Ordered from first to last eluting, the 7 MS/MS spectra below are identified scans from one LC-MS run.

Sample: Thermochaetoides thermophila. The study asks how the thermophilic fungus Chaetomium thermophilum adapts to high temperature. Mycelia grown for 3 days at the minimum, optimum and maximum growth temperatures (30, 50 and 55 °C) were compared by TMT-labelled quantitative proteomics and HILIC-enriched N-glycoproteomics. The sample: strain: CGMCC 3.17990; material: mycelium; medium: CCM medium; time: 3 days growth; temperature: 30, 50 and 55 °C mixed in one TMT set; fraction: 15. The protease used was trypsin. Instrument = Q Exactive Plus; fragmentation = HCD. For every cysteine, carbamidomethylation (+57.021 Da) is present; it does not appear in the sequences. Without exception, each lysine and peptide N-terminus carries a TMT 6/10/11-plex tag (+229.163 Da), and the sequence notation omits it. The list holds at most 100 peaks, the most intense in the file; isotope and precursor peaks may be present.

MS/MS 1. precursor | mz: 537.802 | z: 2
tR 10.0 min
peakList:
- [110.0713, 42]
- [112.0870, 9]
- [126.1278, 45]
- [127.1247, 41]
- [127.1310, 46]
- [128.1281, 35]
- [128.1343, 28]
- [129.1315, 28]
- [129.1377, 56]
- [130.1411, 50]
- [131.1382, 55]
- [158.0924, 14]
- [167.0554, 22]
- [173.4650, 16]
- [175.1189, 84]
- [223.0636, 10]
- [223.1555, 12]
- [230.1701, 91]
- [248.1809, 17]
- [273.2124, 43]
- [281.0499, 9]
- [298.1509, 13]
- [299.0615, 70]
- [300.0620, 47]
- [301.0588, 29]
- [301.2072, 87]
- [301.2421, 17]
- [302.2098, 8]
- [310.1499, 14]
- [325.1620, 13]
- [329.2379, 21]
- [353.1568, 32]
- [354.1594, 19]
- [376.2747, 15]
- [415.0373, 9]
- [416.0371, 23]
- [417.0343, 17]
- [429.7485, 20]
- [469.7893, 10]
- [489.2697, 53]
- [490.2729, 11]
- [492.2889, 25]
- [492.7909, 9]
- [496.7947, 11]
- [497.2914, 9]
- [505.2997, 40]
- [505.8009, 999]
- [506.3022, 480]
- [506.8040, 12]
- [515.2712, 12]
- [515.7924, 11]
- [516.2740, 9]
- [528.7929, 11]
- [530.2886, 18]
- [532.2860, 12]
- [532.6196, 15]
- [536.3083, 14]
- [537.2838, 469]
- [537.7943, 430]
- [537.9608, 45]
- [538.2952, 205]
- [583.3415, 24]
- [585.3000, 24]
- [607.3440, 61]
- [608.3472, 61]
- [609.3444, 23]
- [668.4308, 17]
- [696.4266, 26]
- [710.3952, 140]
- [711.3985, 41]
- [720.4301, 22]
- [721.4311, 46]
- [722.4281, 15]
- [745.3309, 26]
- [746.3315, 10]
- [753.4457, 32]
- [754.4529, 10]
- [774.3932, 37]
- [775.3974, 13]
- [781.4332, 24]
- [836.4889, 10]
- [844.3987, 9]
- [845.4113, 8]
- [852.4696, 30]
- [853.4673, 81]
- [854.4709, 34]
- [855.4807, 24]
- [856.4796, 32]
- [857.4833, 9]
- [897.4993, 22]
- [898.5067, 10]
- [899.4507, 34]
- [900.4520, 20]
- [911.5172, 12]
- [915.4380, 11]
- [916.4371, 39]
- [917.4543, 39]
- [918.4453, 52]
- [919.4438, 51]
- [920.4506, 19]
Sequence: APAGGLGM(+15.99)R, probability 0.90
Explained intensity: 48%
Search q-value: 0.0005
Taxon: Chaetomium thermophilum
Peak labels:
mz,ion
505.80,p-CH4SO++
506.30,p-CH4SO++ isotope
710.40,y8-CH4SO+
230.17,cleaved tag
301.21,b1+
175.12,y1+
129.14,reporter ion
131.14,reporter ion
130.14,reporter ion
127.13,reporter ion
126.13,reporter ion
273.21,a1+
711.40,y8-CH4SO+ isotope
127.12,reporter ion
774.39,y8+
128.13,reporter ion
753.45,b7+
128.13,reporter ion
129.13,reporter ion
696.43,b6+
583.34,b5+
668.43,a6+
158.09,y1-NH3+
775.40,y8+ isotope
506.80,p-CH4SO++ 2nd isotope
528.79,p-H2O++
754.45,b7+ isotope
836.49,b8-CH4SO+
112.09,Imm-R-NH3
302.21,b1+ isotope

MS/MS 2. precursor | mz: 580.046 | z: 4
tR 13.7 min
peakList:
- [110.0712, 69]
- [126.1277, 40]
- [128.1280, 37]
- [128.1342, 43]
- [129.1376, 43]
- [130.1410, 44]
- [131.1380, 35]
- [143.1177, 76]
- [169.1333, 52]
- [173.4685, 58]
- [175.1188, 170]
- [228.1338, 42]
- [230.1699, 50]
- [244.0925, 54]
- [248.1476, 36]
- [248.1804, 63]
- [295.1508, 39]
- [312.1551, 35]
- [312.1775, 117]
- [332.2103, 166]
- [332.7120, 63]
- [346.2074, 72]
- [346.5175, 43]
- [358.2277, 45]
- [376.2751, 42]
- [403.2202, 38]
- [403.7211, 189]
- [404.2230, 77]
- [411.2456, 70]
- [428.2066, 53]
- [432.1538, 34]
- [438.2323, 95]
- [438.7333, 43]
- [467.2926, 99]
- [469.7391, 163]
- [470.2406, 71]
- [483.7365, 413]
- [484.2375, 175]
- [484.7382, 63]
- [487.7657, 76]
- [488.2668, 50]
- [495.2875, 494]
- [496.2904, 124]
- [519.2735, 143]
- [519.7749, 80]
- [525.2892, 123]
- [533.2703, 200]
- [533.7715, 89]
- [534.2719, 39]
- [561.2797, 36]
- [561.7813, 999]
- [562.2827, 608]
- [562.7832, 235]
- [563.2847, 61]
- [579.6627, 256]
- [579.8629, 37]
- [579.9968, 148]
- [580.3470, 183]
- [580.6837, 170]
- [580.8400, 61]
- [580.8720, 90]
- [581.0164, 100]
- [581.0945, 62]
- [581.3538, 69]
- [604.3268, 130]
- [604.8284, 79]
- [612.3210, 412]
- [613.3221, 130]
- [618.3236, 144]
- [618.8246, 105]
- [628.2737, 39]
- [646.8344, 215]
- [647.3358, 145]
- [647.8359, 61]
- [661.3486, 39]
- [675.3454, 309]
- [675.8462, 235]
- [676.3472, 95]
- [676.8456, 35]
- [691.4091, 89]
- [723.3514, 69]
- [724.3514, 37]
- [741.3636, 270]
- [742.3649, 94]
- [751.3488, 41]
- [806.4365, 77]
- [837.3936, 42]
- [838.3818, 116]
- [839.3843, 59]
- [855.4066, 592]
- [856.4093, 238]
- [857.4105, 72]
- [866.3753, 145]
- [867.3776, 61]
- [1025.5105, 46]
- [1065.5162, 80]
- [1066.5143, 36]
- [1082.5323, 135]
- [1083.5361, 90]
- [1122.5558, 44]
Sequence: AGHPVDCVGIGGINESNVHR, probability 0.99
Explained intensity: 74%
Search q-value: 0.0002
Taxon: Chaetomium thermophilum
Peak labels:
mz,ion
561.78,b9++
562.28,b9++ isotope
855.41,y7+
495.29,b3+
483.74,b7++
612.32,y5+
675.35,b12++
741.36,y6+
856.41,y7+ isotope
562.78,b9++ 2nd isotope
675.85,b12++ isotope
646.83,b11++
533.27,b8++
403.72,b6++
484.24,b7++ isotope
175.12,y1+
647.34,b11++ isotope
618.32,b10++
1082.53,y10+
613.32,y5+ isotope
496.29,b3+ isotope
525.29,y4+
312.18,y2+
838.38,y7-NH3+
618.82,b10++ isotope
467.29,a3+
676.35,b12++ 2nd isotope
742.36,y6+ isotope
1083.54,y10+ isotope
533.77,b8++ isotope
691.41,b5+
404.22,b6++ isotope
806.44,b6+
346.21,b5++
857.41,y7+ 2nd isotope
411.25,y3+
110.07,Imm-H
723.35,y6-H2O+
484.74,b7++ 2nd isotope
647.84,b11++ 2nd isotope
563.28,b9++ 3rd isotope
839.38,y7-NH3+ isotope
244.09,internal NE
428.21,y7++
230.17,cleaved tag
1025.51,y9+
358.23,b2+
130.14,reporter ion
1122.56,b9+
128.13,reporter ion
129.14,reporter ion
837.39,y7-H2O+
228.13,internal IN
126.13,reporter ion
534.27,b8++ 2nd isotope
628.27,internal PVDCVG
295.15,y2-NH3+
128.13,reporter ion
724.35,y6-H2O+ isotope
248.15,b3++
131.14,reporter ion
676.85,b12++ 3rd isotope
312.16,internal PVD
432.15,internal DCVG

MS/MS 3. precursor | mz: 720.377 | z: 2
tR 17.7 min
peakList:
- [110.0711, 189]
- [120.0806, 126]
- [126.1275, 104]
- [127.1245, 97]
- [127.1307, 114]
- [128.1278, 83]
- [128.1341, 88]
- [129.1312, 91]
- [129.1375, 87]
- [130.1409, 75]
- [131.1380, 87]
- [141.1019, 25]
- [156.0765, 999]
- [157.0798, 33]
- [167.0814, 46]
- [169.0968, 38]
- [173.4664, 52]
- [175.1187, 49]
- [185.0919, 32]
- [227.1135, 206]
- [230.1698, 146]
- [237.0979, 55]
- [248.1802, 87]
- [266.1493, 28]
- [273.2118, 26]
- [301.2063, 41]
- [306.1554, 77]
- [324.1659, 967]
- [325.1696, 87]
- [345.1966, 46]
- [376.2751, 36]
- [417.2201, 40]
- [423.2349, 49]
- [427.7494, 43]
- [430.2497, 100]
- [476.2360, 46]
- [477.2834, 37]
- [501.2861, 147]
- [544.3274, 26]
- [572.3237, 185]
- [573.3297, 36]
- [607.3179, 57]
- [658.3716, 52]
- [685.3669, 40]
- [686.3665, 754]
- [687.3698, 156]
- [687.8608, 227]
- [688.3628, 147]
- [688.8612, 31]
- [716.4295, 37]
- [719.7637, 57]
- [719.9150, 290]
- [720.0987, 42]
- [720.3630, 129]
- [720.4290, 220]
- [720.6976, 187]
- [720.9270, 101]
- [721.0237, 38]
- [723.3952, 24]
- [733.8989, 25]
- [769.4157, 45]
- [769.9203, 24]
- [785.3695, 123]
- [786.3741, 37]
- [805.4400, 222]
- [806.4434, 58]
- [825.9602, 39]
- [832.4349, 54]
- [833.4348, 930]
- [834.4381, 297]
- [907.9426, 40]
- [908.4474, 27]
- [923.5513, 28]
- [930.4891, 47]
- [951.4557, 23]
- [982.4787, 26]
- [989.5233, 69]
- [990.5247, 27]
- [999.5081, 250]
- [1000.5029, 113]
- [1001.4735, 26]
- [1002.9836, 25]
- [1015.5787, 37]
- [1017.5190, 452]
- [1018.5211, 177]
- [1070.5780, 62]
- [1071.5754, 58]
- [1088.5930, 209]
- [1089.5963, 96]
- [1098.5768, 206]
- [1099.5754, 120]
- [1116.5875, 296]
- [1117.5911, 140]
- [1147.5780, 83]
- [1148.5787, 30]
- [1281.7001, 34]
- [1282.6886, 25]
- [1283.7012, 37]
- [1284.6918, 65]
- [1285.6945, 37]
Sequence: AEAANFPSVPAH, probability 0.99
Explained intensity: 75%
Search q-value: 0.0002
Taxon: Chaetomium thermophilum
Peak labels:
mz,ion
156.08,y1+
324.17,y3+
833.43,b6+
686.37,b5+
1017.52,b8+
834.44,b6+ isotope
1116.59,b9+
999.51,b8-H2O+
805.44,a6+
1088.59,a9+
227.11,y2+
1098.58,b9-H2O+
110.07,Imm-H
572.32,b4+
1018.52,b8+ isotope
687.37,b5+ isotope
501.29,b3+
230.17,cleaved tag
1117.59,b9+ isotope
120.08,Imm-F
1099.58,b9-H2O+ isotope
127.13,reporter ion
1000.50,b8-H2O+ isotope
126.13,reporter ion
430.25,b2+
127.12,reporter ion
1089.60,a9+ isotope
129.13,reporter ion
128.13,reporter ion
325.17,y3+ isotope
129.14,reporter ion
131.14,reporter ion
128.13,reporter ion
306.16,y3-H2O+
130.14,reporter ion
989.52,a8+
806.44,a6+ isotope
607.32,y6+
658.37,a5+
423.23,y4+
930.49,b7+
167.08,internal PS-H2O
301.21,b1+
169.10,internal PA
573.33,b4+ isotope
157.08,y1+ isotope
185.09,internal PS
990.52,a8+ isotope
273.21,a1+
544.33,a4+
141.10,internal PA-CO

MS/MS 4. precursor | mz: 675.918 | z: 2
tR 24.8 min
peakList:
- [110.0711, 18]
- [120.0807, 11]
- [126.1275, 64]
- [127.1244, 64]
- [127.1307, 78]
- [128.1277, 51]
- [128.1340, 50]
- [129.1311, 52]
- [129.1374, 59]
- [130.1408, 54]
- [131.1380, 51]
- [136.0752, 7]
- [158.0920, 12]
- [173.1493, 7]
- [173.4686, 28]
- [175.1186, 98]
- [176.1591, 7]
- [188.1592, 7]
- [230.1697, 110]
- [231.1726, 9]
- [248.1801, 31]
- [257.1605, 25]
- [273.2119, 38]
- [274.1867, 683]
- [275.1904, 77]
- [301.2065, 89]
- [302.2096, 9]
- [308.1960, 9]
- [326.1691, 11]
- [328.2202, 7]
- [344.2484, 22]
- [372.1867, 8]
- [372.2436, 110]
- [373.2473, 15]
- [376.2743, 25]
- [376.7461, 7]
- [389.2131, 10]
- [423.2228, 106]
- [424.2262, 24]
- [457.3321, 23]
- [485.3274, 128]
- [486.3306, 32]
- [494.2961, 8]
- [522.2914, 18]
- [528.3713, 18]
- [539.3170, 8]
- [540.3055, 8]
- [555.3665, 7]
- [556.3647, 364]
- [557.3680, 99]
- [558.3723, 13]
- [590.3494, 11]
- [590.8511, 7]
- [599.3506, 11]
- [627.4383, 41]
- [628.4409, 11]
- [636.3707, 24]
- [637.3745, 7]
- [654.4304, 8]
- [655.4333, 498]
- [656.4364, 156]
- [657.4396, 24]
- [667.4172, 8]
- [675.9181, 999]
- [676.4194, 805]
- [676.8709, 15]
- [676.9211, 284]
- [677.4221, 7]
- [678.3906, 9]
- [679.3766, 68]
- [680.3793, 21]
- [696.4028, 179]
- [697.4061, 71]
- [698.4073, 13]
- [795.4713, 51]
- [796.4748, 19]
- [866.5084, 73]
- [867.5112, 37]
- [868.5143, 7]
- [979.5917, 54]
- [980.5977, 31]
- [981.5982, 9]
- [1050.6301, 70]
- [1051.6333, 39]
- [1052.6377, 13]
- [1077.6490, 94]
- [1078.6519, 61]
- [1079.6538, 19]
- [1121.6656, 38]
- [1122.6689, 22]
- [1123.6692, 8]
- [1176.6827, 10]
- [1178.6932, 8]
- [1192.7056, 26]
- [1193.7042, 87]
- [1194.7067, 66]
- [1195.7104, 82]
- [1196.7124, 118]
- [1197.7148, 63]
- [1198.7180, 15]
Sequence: AALAVPPLDVR, probability 0.99
Explained intensity: 89%
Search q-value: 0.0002
Taxon: Chaetomium thermophilum
Peak labels:
mz,ion
675.92,p++
676.42,p++ isotope
274.19,y2+
655.43,b5+
556.36,b4+
676.92,p++ 2nd isotope
696.40,y6+
656.44,b5+ isotope
485.33,b3+
372.24,b2+
230.17,cleaved tag
423.22,internal PPLD
557.37,b4+ isotope
175.12,y1+
1077.65,b9+
301.21,b1+
127.13,reporter ion
275.19,y2+ isotope
866.51,y8+
697.41,y6+ isotope
1050.63,y10+
679.38,y6-NH3+
126.13,reporter ion
127.12,reporter ion
1078.65,b9+ isotope
129.14,reporter ion
130.14,reporter ion
979.59,y9+
129.13,reporter ion
795.47,y7+
128.13,reporter ion
131.14,reporter ion
128.13,reporter ion
627.44,a5+
1051.63,y10+ isotope
273.21,a1+
867.51,y8+ isotope
486.33,b3+ isotope
980.60,y9+ isotope
257.16,y2-NH3+
424.23,internal PPLD isotope
657.44,b5+ 2nd isotope
457.33,a3+
344.25,a2+
680.38,y6-NH3+ isotope
796.47,y7+ isotope
1079.65,b9+ 2nd isotope
522.29,internal PPLDV
528.37,a4+
373.25,b2+ isotope
1052.64,y10+ 2nd isotope
698.41,y6+ 2nd isotope
558.37,b4+ 2nd isotope
158.09,y1-NH3+
326.17,internal PLD
628.44,a5+ isotope
599.35,y5+
389.21,y3+
231.17,cleaved tag isotope
308.20,internal PPL
302.21,b1+ isotope
981.60,y9+ 2nd isotope
678.39,y6-H2O+
372.19,y3-NH3+
677.42,p++ 3rd isotope
868.51,y8+ 2nd isotope

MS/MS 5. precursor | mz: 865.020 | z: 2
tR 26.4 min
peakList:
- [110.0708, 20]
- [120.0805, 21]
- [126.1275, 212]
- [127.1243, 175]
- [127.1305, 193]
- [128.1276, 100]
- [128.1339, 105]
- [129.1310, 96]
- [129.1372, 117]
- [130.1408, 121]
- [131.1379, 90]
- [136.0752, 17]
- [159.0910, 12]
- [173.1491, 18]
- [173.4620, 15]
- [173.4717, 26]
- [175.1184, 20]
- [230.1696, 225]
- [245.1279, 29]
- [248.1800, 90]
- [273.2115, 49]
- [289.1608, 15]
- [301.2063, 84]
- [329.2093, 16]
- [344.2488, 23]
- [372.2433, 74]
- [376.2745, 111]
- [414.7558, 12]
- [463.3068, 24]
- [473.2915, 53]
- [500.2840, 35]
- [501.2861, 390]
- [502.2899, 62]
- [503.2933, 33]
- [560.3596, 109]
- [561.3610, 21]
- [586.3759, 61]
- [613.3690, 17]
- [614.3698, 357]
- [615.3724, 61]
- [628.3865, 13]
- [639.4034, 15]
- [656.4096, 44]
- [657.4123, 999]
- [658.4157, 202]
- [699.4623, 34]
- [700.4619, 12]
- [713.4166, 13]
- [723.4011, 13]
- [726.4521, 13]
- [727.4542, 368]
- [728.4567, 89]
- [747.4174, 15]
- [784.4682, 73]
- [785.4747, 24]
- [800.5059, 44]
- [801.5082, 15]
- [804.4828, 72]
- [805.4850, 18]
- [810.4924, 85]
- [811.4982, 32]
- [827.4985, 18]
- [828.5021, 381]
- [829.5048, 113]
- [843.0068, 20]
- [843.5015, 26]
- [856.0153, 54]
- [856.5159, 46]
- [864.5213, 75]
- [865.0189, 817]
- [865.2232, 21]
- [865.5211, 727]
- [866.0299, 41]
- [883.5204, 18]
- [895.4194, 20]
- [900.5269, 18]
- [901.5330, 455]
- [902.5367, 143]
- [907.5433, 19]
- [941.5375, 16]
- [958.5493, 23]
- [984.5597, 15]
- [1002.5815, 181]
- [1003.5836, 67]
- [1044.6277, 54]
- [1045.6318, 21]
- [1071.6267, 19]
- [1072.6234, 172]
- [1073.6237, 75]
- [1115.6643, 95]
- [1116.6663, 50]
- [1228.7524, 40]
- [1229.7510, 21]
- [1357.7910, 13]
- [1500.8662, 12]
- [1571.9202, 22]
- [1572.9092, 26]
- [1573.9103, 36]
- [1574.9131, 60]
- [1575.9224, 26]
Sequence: AAEILTPFPPSK, probability 0.99
Explained intensity: 90%
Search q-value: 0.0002
Taxon: Chaetomium thermophilum
Peak labels:
mz,ion
657.41,y4+
865.02,p++
865.52,p++ isotope
901.53,y6+
501.29,b3+
828.50,b6+
727.45,b5+
614.37,b4+
230.17,cleaved tag
126.13,reporter ion
658.42,y4+ isotope
127.13,reporter ion
1002.58,y7+
127.12,reporter ion
1072.62,b8+
902.54,y6+ isotope
130.14,reporter ion
129.14,reporter ion
829.50,b6+ isotope
376.27,y1+
560.36,y3+
128.13,reporter ion
128.13,reporter ion
129.13,reporter ion
1115.66,y8+
131.14,reporter ion
728.46,b5+ isotope
810.49,b6-H2O+
301.21,b1+
1073.62,b8+ isotope
372.24,b2+
804.48,y5+
1003.58,y7+ isotope
502.29,b3+ isotope
586.38,a4+
615.37,b4+ isotope
1044.63,a8+
856.02,p-H2O++
473.29,a3+
1116.67,y8+ isotope
273.21,a1+
856.52,p-H2O++ isotope
800.51,a6+
866.03,p++ 2nd isotope
1228.75,y9+
699.46,a5+
503.29,b3+ 2nd isotope
811.50,b6-H2O+ isotope
245.13,internal PF
463.31,y2+
344.25,a2+
120.08,Imm-F
561.36,y3+ isotope
1229.75,y9+ isotope
1045.63,a8+ isotope
907.54,b7-H2O+
805.49,y5+ isotope
883.52,y6-H2O+
639.40,y4-H2O+
801.51,a6+ isotope
1357.79,y10+
700.46,a5+ isotope

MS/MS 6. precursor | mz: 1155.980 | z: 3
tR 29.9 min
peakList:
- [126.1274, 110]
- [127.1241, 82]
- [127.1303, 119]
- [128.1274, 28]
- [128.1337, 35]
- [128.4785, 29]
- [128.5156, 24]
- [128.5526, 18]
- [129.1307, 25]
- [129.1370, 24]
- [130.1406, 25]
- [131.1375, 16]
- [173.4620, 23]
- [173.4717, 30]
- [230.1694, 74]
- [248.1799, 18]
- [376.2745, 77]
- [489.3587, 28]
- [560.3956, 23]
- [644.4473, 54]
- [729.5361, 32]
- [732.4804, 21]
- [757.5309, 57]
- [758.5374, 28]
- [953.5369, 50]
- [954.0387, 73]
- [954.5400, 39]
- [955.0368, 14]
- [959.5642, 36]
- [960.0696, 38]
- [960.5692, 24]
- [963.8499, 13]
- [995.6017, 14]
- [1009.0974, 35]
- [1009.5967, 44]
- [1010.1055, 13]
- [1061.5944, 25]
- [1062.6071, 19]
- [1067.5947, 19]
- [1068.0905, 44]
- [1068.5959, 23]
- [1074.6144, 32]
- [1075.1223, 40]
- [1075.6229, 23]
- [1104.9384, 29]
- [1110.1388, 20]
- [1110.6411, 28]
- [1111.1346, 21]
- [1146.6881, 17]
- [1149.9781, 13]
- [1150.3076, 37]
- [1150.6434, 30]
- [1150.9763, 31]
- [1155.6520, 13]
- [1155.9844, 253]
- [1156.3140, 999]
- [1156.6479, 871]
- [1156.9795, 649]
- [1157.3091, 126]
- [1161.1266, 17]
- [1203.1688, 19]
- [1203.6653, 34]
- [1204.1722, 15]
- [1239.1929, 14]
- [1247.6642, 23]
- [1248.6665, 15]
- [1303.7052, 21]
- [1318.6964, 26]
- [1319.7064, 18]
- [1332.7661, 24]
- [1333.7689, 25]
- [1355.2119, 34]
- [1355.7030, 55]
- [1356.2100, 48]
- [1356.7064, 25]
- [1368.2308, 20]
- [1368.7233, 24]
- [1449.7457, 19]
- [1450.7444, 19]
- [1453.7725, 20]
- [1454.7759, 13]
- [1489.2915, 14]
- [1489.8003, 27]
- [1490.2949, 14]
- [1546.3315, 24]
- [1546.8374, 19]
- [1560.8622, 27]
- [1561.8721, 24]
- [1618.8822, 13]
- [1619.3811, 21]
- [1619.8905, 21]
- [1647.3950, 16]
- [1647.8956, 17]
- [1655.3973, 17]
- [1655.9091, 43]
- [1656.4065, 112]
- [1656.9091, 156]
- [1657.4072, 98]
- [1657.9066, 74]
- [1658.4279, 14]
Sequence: GKIPYEADLDKVMAGEAEETAAIK, probability 0.99
Explained intensity: 81%
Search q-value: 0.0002
Taxon: Chaetomium thermophilum
Peak labels:
mz,ion
1156.31,p+++ isotope
1156.65,p+++ 2nd isotope
1156.98,p+++ 3rd isotope
1155.98,p+++
127.13,reporter ion
126.13,reporter ion
127.12,reporter ion
376.27,y1+
230.17,cleaved tag
954.04,y14++ isotope
757.53,b3+
1355.70,y21++ isotope
644.45,b2+
953.54,y14++
1356.21,y21++ 2nd isotope
1009.60,b12++ isotope
1068.09,y16++ isotope
1075.12,b13++ isotope
954.54,y14++ 2nd isotope
960.07,b11++ isotope
1150.31,p-NH3+++
959.56,b11++
1009.10,b12++
128.13,reporter ion
1355.21,y21++
1203.67,b16++ isotope
1074.61,b13++
729.54,a3+
1150.98,p-NH3+++ 2nd isotope
1150.64,p-NH3+++ isotope
489.36,y2+
1110.64,b14++ isotope
758.54,b3+ isotope
128.13,reporter ion
1560.86,b10+
1489.80,b22++ isotope
1318.70,y11+
130.14,reporter ion
1061.59,y8+
1356.71,y21++ 3rd isotope
129.13,reporter ion
129.14,reporter ion
960.57,b11++ 2nd isotope
1561.87,b10+ isotope
1068.60,y16++ 2nd isotope
1075.62,b13++ 2nd isotope
1247.66,y10+
560.40,y3+
1111.13,b14++ 2nd isotope
732.48,y5+
1110.14,b14++
1453.77,b21++
1062.61,y8+ isotope
1203.17,b16++
1449.75,y12+
1450.74,y12+ isotope
1067.59,y16++
1319.71,y11+ isotope
1146.69,b6+
131.14,reporter ion
1204.17,b16++ 2nd isotope
1248.67,y10+ isotope
955.04,y14++ 3rd isotope
1490.29,b22++ 2nd isotope
1489.29,b22++
1149.98,p-H2O+++
1010.11,b12++ 2nd isotope

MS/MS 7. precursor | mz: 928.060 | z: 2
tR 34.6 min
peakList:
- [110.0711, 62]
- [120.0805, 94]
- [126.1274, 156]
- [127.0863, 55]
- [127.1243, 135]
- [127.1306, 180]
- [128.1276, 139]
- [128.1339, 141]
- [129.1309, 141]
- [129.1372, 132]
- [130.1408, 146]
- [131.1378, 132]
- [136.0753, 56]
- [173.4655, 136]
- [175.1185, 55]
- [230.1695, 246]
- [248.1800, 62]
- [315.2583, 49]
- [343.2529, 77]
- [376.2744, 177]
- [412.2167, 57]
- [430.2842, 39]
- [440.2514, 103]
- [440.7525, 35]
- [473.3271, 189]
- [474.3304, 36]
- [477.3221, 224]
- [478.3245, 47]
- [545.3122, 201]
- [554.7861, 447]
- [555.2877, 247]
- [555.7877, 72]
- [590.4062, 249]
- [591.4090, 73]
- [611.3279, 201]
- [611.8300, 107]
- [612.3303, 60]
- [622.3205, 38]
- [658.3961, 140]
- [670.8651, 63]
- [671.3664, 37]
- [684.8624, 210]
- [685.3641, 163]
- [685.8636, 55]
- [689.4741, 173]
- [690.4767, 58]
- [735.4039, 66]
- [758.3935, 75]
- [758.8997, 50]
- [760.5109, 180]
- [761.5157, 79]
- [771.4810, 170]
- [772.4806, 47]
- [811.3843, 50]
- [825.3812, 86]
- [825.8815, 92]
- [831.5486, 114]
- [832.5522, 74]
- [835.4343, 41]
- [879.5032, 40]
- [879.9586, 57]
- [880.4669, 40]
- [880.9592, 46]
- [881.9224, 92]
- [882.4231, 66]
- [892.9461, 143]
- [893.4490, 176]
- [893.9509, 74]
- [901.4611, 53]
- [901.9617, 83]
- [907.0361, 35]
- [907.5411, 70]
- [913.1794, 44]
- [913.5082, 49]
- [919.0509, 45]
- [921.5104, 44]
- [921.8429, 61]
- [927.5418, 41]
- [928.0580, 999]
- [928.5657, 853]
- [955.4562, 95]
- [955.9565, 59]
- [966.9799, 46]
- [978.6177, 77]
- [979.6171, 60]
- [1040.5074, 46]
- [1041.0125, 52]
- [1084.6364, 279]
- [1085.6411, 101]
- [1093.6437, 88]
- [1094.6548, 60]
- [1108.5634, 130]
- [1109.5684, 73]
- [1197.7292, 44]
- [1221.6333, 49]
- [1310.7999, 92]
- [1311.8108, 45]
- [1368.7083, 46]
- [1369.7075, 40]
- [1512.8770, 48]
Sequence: LSDIIPTLTSLPSIR, probability 0.90
Explained intensity: 42%
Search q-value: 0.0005
Taxon: Chaetomium thermophilum
Peak labels:
mz,ion
928.06,p++
928.57,p++ isotope
1084.64,y10+
230.17,cleaved tag
545.31,b3+
127.13,reporter ion
771.48,b5+
126.13,reporter ion
130.14,reporter ion
129.13,reporter ion
128.13,reporter ion
658.40,b4+
128.13,reporter ion
127.12,reporter ion
129.14,reporter ion
131.14,reporter ion
1085.64,y10+ isotope
1310.80,y12+
343.25,b1+
175.12,y1+
315.26,a1+
1512.88,y14+
772.48,b5+ isotope
919.05,p-H2O++
1311.81,y12+ isotope
1197.73,y11+
430.28,b2+